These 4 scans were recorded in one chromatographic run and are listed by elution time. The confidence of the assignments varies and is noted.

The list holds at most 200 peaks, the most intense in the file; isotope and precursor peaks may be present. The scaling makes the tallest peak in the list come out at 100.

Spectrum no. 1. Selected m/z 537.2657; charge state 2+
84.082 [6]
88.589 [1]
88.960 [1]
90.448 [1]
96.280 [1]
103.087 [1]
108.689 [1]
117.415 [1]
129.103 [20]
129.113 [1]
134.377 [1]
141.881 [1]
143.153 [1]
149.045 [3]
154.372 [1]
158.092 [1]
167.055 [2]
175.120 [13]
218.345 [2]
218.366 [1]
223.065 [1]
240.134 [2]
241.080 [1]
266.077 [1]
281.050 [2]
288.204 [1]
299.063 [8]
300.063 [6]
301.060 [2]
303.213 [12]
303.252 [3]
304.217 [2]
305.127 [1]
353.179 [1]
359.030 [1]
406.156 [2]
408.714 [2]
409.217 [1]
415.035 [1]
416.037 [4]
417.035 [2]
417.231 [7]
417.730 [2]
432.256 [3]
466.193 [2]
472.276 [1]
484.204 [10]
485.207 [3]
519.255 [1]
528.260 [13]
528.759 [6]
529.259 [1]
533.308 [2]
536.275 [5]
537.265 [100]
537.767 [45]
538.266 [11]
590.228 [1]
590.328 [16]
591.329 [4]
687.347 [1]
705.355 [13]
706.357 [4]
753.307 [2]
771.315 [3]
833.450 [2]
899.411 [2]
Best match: [Gln->pyro-Glu]-QEKDGTEKR
Assignment confidence: firm
Calculated monoisotopic mass: 1072.5149 Da | Precursor error: +1.8 ppm | Matched intensity: 77%
Labelled peaks: precursor^2 at 537.265, precursor^2 13C at 537.767, y5 at 590.328, y1 at 175.120, y6 at 705.355, precursor-H2O^2 at 528.260, y2 at 303.213, precursor^2 13C2 at 538.266, b4 at 484.204, y7^2 at 417.231, precursor-H2O^2 13C at 528.759, immonium K-NH3 at 84.082, y6 13C at 706.357, y5 13C at 591.329, b7 at 771.315, b4 13C at 485.207, y3 at 432.256, y7^2 13C at 417.730, b8 at 899.411, y7-NH3^2 at 408.714, b4-H2O at 466.193, y4 at 533.308, y7 at 833.450, b7-H2O at 753.307, y2 13C at 304.217, y6-H2O at 687.347, precursor-H2O^2 13C2 at 529.259, y7-NH3^2 13C at 409.217, b2 at 241.080, y6^2 at 353.179, y1-NH3 at 158.092, immonium R at 129.113

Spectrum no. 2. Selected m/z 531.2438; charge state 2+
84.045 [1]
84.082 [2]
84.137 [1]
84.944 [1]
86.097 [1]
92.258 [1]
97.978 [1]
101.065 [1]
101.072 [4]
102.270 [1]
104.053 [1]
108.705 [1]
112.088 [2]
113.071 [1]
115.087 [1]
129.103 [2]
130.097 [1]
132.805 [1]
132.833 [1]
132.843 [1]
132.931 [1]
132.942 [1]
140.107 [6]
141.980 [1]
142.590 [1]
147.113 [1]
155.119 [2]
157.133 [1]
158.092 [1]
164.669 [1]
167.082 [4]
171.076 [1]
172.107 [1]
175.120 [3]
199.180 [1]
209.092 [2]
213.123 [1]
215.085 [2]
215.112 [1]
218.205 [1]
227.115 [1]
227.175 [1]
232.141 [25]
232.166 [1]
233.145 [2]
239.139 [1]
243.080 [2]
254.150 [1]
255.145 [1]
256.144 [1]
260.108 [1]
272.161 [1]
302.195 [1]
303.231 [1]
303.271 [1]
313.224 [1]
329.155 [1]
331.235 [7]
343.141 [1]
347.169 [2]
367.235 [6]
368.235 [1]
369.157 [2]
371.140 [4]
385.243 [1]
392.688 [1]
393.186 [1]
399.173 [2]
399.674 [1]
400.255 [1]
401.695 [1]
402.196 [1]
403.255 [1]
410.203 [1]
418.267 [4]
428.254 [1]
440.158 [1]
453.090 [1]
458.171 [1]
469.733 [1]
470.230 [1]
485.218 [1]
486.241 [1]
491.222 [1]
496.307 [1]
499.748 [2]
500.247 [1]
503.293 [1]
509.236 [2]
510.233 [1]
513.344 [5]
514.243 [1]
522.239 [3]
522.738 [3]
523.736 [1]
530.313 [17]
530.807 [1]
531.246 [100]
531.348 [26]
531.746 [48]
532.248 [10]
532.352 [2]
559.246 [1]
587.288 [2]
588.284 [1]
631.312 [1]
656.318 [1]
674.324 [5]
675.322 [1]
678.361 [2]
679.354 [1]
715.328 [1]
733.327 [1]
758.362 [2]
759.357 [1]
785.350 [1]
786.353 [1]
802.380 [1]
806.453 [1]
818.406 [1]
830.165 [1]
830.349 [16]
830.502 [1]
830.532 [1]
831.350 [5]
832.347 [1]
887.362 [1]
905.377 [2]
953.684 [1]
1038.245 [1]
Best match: [Gln->pyro-Glu]-QMQSTRDGR
Assignment confidence: fair
Labelled peaks: precursor^2 at 531.246, precursor^2 13C at 531.746, y2 at 232.141, b7 at 830.349, precursor^2 13C2 at 532.248, y6-NH3 at 674.324, b7 13C at 831.350, b3 at 371.140, immonium Q at 101.072, y1 at 175.120, precursor-NH3^2 at 522.738, precursor-H2O^2 at 522.239, y5-NH3 at 587.288, y3 at 347.169, b2 at 243.080, immonium R-NH3 at 112.088, a2 at 215.085, y2 13C at 233.145, a1 at 84.045, y1-NH3 at 158.092, y4-NH3 at 486.241, y6-NH3 13C at 675.322, b8 at 887.362, b4 at 458.171, y7-NH3^2 at 401.695, b4-H2O at 440.158, y2-NH3 at 215.112, y3-H2O at 329.155, y7-NH3^2 13C at 402.196, b6 at 715.328, y7-NH3 at 802.380, b7 13C2 at 832.347, y7^2 at 410.203, internal MQ at 260.108, a3 at 343.141, immonium M at 104.053

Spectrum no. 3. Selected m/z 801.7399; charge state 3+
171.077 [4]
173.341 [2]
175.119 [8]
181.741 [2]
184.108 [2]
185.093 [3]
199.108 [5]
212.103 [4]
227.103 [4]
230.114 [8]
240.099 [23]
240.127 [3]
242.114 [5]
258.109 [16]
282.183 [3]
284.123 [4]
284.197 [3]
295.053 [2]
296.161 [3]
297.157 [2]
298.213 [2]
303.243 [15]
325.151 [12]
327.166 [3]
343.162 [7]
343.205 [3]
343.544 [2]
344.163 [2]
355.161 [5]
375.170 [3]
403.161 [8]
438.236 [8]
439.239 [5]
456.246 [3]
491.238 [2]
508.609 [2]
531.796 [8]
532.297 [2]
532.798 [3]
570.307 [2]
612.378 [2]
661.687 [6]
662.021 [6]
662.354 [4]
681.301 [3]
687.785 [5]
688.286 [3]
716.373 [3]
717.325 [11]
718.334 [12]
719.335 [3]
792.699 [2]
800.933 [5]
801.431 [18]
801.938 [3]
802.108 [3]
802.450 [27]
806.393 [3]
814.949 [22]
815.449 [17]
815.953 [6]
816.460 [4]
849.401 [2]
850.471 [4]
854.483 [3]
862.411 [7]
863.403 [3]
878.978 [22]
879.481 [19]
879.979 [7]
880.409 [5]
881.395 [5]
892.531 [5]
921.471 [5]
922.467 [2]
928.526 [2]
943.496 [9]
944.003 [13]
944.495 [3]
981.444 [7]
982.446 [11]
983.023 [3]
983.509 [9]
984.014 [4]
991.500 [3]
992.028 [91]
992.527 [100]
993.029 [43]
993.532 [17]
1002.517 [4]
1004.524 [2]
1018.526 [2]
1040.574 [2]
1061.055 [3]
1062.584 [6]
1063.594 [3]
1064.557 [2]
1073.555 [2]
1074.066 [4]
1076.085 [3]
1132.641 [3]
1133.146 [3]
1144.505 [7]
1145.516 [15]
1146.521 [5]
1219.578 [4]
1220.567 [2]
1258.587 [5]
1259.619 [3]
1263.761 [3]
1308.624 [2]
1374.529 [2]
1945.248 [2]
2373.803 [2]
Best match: no peptide assigned

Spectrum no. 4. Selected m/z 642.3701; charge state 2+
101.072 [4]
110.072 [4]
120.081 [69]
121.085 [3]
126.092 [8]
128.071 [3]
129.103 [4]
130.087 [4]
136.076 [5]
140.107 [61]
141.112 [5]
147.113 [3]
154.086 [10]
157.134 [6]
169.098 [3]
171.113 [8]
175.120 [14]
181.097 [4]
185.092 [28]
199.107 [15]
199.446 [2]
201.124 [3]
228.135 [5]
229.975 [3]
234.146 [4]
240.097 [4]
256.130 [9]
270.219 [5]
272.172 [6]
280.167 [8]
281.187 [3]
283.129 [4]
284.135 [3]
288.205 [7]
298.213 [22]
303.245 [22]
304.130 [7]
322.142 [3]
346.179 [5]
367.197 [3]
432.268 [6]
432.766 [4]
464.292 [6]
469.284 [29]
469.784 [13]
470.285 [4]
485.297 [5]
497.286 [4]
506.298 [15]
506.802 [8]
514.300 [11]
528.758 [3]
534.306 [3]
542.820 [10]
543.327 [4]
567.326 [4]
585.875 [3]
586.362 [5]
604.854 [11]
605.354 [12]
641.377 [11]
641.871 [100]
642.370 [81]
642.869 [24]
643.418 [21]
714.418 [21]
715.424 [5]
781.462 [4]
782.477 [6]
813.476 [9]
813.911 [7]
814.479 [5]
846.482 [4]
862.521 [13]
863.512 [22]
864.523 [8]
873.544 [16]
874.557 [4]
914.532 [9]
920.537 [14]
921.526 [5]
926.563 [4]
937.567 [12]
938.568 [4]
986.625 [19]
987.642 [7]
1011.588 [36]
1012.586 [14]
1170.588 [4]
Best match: none found

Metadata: Sample source (organism): Homo sapiens. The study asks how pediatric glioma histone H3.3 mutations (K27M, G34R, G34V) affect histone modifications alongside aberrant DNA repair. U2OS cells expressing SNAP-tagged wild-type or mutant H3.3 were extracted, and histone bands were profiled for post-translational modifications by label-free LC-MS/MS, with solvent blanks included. Sample details: strain: U2OS; material: cells (histone gel bands from total extract). Protease used: trypsin. Fragmentation: HCD; instrument: Q Exactive HF.